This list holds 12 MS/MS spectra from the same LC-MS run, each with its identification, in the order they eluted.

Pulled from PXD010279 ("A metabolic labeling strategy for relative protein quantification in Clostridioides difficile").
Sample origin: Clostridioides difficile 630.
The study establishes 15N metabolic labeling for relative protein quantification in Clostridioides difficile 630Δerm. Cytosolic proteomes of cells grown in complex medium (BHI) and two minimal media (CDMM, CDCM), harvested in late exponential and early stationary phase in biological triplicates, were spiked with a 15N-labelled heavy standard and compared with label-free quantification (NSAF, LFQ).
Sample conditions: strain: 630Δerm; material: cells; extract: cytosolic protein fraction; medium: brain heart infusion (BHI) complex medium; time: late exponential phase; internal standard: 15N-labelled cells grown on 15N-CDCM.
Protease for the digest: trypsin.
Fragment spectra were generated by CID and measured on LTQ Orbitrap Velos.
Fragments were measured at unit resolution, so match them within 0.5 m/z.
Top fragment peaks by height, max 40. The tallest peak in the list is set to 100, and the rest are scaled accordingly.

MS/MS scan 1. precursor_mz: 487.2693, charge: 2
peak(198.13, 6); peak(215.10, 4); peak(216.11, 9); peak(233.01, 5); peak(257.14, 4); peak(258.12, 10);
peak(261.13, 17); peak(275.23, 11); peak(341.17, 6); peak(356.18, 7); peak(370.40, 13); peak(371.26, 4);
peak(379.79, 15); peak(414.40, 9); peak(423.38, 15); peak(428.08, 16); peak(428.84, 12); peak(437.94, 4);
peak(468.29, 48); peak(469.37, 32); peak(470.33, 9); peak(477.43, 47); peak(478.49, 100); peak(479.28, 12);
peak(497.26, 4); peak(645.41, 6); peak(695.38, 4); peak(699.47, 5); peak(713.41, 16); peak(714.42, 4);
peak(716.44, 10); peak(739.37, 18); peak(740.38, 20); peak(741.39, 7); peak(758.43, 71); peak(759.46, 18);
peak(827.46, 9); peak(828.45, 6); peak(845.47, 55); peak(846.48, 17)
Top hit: KSPAISENK [98%]
Explained peaks:
- 198.13: b2-18
- 216.11: b2
- 261.13: y2
- 356.18: a4
- 379.79: y7^2+
- 414.40: b8^2+ or y8-18^2+
- 423.38: y8^2+
- 477.43: y4
- 478.49: precursor-18^2+
- 497.26: b5
- 695.38: b7-18
- 713.41: b7
- 714.42: b7 13C
- 740.38: y7-18
- 758.43: y7
- 759.46: y7 13C
- 827.46: b8
- 845.47: y8
- 846.48: y8 13C

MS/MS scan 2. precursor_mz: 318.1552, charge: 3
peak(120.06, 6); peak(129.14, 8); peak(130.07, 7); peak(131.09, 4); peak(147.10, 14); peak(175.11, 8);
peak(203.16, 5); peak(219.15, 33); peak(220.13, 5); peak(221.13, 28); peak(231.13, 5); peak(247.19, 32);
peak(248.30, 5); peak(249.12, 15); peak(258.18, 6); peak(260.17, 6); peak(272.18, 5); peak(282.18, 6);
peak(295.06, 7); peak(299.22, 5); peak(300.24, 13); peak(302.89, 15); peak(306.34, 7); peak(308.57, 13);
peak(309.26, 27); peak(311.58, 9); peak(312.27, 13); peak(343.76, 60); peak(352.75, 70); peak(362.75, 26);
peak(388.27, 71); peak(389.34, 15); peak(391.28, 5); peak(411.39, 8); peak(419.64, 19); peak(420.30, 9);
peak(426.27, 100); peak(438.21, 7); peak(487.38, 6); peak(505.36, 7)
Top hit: TFEHGFSK [95%]
Explained peaks:
- 120.06: F immonium
- 129.14: y1-18
- 147.10: y1
- 221.13: a2
- 231.13: b2-18
- 249.12: b2
- 258.18: b4^2+
- 312.27: precursor-18^3+
- 352.75: y6^2+
- 426.27: y7^2+
- 438.21: y4

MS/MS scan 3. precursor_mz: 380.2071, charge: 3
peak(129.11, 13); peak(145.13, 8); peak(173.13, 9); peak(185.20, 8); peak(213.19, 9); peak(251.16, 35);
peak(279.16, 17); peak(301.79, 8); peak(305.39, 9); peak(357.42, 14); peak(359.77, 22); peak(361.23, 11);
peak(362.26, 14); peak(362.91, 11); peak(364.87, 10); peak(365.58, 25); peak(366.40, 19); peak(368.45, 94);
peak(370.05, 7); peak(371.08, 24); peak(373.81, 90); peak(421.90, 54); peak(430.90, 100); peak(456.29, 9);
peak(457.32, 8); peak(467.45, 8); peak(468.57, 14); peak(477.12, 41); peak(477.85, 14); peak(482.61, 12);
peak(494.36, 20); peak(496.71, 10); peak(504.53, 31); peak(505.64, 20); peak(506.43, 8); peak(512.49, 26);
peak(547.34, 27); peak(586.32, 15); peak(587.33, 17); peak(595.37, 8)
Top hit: GKKETTEAFK [99%]
Explained peaks:
- 129.11: y1-18
- 477.12: y8^2+
- 494.36: y4
- 496.71: b9^2+
- 595.37: y5

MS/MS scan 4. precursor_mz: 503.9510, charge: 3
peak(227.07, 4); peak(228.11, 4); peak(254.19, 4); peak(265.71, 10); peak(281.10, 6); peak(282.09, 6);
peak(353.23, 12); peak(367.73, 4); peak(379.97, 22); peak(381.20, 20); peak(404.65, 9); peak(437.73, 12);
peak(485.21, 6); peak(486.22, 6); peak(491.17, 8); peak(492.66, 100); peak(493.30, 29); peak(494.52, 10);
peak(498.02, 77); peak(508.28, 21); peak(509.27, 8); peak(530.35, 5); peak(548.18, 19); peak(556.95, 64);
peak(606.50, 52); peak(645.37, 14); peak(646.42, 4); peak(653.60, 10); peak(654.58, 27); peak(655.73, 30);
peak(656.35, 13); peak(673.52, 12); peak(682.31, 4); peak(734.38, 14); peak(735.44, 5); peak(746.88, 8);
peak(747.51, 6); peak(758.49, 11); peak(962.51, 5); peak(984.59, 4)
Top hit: QAVVQPEIDNIRK [99%]
Explained peaks:
- 265.71: y4^2+
- 281.10: b3-18
- 367.73: b7-18^2+
- 379.97: y6^2+
- 404.65: y10^3+
- 437.73: y11^3+
- 492.66: y8^2+
- 498.02: precursor-18^3+
- 508.28: b5-18
- 530.35: y4
- 556.95: y9^2+
- 606.50: y10^2+
- 645.37: y5
- 646.42: y5 13C
- 655.73: y11^2+
- 673.52: b12-18^2+
- 734.38: b7-18
- 735.44: b7-18 13C
- 758.49: y6
- 962.51: b9-18
- 984.59: y8

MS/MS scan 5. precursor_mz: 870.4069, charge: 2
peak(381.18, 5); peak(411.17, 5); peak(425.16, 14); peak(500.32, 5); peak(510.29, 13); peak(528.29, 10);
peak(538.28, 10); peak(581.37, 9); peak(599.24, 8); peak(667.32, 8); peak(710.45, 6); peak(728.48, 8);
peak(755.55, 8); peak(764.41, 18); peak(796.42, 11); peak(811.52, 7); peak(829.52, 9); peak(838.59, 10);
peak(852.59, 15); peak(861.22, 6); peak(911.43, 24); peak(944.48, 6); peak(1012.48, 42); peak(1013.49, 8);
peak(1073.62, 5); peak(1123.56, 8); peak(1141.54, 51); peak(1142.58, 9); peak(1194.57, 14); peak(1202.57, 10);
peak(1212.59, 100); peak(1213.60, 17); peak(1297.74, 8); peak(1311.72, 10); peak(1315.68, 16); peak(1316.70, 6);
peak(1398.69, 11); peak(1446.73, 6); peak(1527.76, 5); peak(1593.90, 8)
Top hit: LVESVAETDEELMM(+15.99)K [85%] or LVESVAETDEELM(+15.99)MK [10%]
Explained peaks (first sequence):
- 411.17: b4-18
- 425.16: y3
- 500.32: a5
- 510.29: b5-18
- 528.29: b5
- 538.28: y4
- 581.37: b6-18
- 599.24: b6
- 667.32: y5
- 710.45: b7-18
- 728.48: b7
- 755.55: y13-18^2+
- 764.41: y13^2+
- 796.42: y6
- 811.52: b8-18
- 829.52: b8
- 911.43: y7
- 944.48: b9
- 1012.48: y8
- 1013.49: y8 13C
- 1073.62: b10
- 1123.56: y9-18
- 1141.54: y9
- 1142.58: y9 13C
- 1194.57: y10-18
- 1202.57: b11
- 1212.59: y10
- 1213.60: y10 13C
- 1297.74: b12-18
- 1311.72: y11
- 1315.68: b12
- 1316.70: b12 13C
- 1398.69: y12
- 1446.73: b13
- 1527.76: y13
- 1593.90: b14

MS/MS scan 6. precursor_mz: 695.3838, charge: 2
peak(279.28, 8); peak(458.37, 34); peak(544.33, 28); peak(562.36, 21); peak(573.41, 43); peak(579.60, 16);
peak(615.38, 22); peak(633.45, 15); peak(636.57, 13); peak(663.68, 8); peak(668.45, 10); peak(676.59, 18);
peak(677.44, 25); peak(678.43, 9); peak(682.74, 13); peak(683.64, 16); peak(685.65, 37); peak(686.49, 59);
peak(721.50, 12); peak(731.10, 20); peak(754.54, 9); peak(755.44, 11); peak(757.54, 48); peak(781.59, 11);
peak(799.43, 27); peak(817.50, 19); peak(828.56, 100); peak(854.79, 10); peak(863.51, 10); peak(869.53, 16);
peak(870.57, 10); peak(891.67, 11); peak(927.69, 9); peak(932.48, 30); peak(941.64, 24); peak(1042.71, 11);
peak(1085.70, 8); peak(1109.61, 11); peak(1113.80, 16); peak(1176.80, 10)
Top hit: FEATIAALDPTIK [99%]
Explained peaks:
- 458.37: y4
- 544.33: b5-18
- 562.36: b5
- 573.41: y5
- 615.38: b6-18
- 633.45: b6
- 668.45: y6-18
- 757.54: y7
- 799.43: b8-18
- 817.50: b8
- 828.56: y8
- 932.48: b9
- 941.64: y9
- 1042.71: y10
- 1113.80: y11

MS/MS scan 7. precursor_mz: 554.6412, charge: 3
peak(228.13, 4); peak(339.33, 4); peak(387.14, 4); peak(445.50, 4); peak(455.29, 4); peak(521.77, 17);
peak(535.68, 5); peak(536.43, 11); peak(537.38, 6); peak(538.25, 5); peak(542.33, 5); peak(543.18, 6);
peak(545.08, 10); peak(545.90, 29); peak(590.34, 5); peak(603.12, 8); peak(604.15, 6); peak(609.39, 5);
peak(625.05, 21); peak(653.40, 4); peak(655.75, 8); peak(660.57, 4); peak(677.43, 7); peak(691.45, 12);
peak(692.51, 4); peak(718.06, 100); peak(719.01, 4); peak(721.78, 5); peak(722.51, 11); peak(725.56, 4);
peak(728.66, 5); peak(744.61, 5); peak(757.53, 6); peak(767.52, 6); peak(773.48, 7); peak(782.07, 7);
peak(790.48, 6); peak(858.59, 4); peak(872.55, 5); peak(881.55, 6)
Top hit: VKGEPFDVVSETVKK [99%]
Explained peaks:
- 228.13: b2
- 445.50: y8^2+
- 521.77: y14^3+
- 625.05: y11^2+
- 691.45: y6
- 692.51: y6 13C
- 718.06: y13^2+
- 782.07: y14^2+
- 790.48: y7

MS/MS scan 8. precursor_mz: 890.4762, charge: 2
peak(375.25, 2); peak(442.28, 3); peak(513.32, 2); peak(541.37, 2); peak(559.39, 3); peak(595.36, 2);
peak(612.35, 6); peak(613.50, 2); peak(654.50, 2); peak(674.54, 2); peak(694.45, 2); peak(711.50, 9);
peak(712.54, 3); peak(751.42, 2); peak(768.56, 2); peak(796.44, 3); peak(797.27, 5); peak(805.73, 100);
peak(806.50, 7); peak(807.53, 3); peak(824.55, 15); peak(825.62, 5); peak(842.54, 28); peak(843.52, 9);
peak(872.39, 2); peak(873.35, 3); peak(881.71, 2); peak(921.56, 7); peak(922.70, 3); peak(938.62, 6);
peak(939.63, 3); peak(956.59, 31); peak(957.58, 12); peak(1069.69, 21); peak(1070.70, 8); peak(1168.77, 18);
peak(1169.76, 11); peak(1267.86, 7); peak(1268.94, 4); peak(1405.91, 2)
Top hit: GIPNMVVLNPADALEAR [99%]
Explained peaks:
- 375.25: y3
- 513.32: b5
- 541.37: y5-18
- 559.39: y5
- 595.36: b6-17
- 612.35: b6
- 613.50: b6 13C
- 674.54: y6
- 694.45: b7-17
- 711.50: b7
- 712.54: b7 13C
- 805.73: y15^2+
- 824.55: b8
- 825.62: b8 13C
- 842.54: y8
- 843.52: y8 13C
- 921.56: b9-17
- 922.70: b9-17 13C
- 956.59: y9
- 957.58: y9 13C
- 1069.69: y10
- 1070.70: y10 13C
- 1168.77: y11
- 1169.76: y11 13C
- 1267.86: y12
- 1268.94: y12 13C
- 1405.91: b14

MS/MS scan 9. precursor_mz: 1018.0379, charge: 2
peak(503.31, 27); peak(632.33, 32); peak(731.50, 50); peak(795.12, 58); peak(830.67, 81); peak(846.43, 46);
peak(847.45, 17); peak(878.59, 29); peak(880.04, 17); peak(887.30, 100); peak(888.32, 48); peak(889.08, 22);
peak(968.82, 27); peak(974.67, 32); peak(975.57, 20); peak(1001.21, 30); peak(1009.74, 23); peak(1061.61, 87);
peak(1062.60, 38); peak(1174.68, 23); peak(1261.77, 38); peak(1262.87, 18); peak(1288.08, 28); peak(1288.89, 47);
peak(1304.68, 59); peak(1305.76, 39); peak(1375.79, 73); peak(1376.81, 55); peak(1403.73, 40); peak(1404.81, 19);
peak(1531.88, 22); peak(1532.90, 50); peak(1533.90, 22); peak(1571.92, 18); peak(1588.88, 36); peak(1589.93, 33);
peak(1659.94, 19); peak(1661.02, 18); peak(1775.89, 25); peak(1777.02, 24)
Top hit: VYLAGGVNSISKDVENELK [99%]
Explained peaks:
- 503.31: y4
- 632.33: y5
- 731.50: y6
- 795.12: y15^2+
- 830.67: y16^2+
- 846.43: y7
- 847.45: y7 13C
- 887.30: y17^2+
- 968.82: y18^2+
- 974.67: y8 or b10
- 1061.61: y9
- 1062.60: y9 13C
- 1174.68: y10
- 1261.77: y11
- 1262.87: y11 13C
- 1304.68: b13
- 1305.76: b13 13C
- 1375.79: y12
- 1376.81: y12 13C
- 1403.73: b14
- 1404.81: b14 13C
- 1531.88: y14
- 1532.90: b15
- 1533.90: b15 13C
- 1571.92: y15-17
- 1588.88: y15
- 1589.93: y15 13C
- 1659.94: y16
- 1661.02: y16 13C
- 1775.89: b17
- 1777.02: b17 13C

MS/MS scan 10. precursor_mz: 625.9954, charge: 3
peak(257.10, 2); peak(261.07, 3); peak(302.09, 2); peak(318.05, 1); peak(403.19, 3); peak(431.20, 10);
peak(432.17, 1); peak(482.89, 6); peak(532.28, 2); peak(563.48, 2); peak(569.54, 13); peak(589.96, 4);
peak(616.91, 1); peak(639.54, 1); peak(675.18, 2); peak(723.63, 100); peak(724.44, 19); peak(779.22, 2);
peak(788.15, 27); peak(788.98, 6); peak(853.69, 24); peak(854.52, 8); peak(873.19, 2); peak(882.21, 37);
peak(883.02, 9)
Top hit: LGMEPAVYELLKEPMR [99%]
Explained peaks:
- 302.09: b3
- 403.19: y3
- 431.20: b4 or b8^2+
- 482.89: y12^3+
- 532.28: y4
- 569.54: y14^3+
- 589.96: y9^2+
- 723.63: y12^2+
- 788.15: y13^2+
- 853.69: y14^2+
- 882.21: y15^2+

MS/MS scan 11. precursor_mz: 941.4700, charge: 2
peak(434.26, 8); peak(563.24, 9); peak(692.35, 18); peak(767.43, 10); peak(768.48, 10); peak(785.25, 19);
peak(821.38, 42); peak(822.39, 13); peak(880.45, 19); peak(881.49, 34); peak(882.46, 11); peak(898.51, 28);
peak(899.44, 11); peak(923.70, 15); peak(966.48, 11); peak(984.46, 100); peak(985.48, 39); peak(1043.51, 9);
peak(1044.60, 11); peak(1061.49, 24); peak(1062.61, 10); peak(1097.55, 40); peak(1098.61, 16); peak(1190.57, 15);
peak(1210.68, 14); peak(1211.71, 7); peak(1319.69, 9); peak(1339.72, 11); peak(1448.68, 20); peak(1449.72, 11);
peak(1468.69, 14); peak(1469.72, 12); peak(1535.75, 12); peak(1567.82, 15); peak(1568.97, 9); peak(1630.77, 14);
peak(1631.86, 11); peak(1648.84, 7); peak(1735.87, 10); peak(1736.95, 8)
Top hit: NTVVEELLYEEESLSK [99%]
Explained peaks:
- 434.26: y4
- 563.24: y5
- 692.35: y6
- 767.43: b7-18
- 821.38: y7
- 822.39: y7 13C
- 880.45: b8-18
- 881.49: b8-17
- 882.46: b8-17 13C
- 898.51: b8
- 899.44: b8 13C
- 966.48: y8-18
- 984.46: y8
- 985.48: y8 13C
- 1043.51: b9-18
- 1044.60: b9-17
- 1061.49: b9
- 1062.61: b9 13C
- 1097.55: y9
- 1098.61: y9 13C
- 1190.57: b10
- 1210.68: y10
- 1211.71: y10 13C
- 1319.69: b11
- 1339.72: y11
- 1448.68: b12
- 1449.72: b12 13C
- 1468.69: y12
- 1469.72: y12 13C
- 1535.75: b13
- 1567.82: y13
- 1568.97: y13 13C
- 1630.77: b14-18
- 1631.86: b14-18 13C
- 1735.87: b15
- 1736.95: b15 13C

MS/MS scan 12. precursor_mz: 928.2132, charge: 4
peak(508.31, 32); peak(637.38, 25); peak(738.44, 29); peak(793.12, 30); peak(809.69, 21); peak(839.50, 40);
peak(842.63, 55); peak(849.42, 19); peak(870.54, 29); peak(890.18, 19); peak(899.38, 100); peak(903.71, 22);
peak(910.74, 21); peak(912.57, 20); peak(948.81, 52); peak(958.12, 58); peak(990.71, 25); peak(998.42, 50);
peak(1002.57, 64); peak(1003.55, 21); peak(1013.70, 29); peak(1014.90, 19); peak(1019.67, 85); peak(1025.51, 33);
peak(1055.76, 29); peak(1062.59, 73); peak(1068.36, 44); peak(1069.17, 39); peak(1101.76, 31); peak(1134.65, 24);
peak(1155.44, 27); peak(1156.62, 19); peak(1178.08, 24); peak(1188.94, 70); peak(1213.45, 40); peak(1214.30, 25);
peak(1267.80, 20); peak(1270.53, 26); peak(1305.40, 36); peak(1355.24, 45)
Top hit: VEGLIDTLAHYGADEVIVVDDEALAVYTTEPYTK [90%]
Explained peaks:
- 508.31: y4
- 637.38: y5
- 738.44: y6
- 793.12: b15^2+
- 839.50: y7
- 842.63: b16^2+
- 890.18: b17-18^2+
- 899.38: b17^2+
- 912.57: b9
- 948.81: b18^2+
- 998.42: b19^2+
- 1002.57: y8
- 1003.55: y8 13C
- 1055.76: b20^2+
- 1101.76: y9
- 1213.45: b23^2+
- 1267.80: y11-18
- 1305.40: b25^2+